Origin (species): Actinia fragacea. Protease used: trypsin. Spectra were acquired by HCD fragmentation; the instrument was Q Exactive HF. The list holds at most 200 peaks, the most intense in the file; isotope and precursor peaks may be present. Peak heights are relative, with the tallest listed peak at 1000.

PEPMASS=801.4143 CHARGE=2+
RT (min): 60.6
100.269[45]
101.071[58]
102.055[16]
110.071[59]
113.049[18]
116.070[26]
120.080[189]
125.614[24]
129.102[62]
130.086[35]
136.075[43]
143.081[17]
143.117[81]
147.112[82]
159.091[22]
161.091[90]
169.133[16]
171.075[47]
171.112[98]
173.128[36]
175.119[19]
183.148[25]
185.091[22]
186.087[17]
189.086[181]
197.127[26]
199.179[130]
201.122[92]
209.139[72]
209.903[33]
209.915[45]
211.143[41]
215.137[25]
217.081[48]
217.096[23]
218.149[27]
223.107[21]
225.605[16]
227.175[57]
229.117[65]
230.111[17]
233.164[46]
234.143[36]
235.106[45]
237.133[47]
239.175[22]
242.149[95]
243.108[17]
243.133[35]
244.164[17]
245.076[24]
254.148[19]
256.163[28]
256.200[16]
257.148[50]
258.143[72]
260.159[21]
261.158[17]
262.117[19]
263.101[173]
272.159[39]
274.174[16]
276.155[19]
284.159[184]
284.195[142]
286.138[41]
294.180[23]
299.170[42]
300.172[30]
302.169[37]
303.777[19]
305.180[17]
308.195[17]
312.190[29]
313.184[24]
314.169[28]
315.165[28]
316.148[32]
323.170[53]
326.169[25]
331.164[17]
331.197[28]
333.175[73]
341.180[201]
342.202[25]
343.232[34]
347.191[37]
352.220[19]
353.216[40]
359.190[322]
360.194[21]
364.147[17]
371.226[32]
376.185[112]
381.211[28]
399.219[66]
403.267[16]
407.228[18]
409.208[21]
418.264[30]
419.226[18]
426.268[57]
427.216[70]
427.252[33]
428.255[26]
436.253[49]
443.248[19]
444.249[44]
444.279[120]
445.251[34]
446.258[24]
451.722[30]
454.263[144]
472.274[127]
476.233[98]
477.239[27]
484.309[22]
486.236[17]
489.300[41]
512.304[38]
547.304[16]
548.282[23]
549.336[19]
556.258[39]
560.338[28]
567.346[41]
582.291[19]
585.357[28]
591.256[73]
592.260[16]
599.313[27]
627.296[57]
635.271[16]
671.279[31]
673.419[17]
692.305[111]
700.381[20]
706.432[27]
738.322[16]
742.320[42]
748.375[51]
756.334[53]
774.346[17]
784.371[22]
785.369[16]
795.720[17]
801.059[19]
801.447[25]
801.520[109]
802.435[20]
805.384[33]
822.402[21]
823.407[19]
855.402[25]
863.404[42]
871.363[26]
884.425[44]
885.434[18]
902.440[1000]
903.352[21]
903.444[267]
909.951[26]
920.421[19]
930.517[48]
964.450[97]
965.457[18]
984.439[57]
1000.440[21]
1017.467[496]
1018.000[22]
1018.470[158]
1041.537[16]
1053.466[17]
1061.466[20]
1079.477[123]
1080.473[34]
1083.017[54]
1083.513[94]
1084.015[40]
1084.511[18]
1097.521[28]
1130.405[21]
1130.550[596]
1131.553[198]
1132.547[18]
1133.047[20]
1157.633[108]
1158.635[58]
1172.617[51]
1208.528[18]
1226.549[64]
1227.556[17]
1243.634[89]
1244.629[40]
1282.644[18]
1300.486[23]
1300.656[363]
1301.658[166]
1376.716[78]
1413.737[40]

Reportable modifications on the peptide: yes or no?
Modifications to report: none.

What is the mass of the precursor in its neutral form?
It comes to 1600.814 Da, via (m/z − 1.00728) × 2.

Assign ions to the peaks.
147.112 [y1]; 333.175 [y3]; 1017.467 [y9]; 1130.550 [y10]; 1243.634 [y11]; 1300.656 [y12]; 1413.737 [y13]; 189.086 [b2]; 302.169 [b3]; 359.190 [b4]; 472.274 [b5]; 585.357 [b6]; 129.102 [y1-H2O]; 130.086 [y1-NH3]; 315.165 [y3-H2O]; 316.148 [y3-NH3]; 774.346 [y7-NH3]; 1000.440 [y9-NH3]; 1282.644 [y12-H2O]; 171.075 [b2-H2O]; 284.159 [b3-H2O]; 341.180 [b4-H2O]; 454.263 [b5-H2O]; 567.346 [b6-H2O]; 161.091 [a2]; 274.174 [a3]; 331.197 [a4]; 444.279 [a5]; 258.143 [int SIG]; 284.195 [int IGI]; 294.180 [int PLT-H2O]; 312.190 [int PLT]; 371.226 [int SIGI]; 427.216 [int PLTD]; 556.258 [int PLTDE]; 627.296 [int PLTDEA]; 102.055 [immonium E]; 360.194 [b4 isotope]; 1018.470 [y9 isotope]; 1131.553 [y10 isotope]; 1132.547 [y10 2nd isotope]; 1244.629 [y11 isotope]; 1301.658 [y12 isotope]

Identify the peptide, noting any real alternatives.
TSIGILEPLTDEADK [very strong, 99%]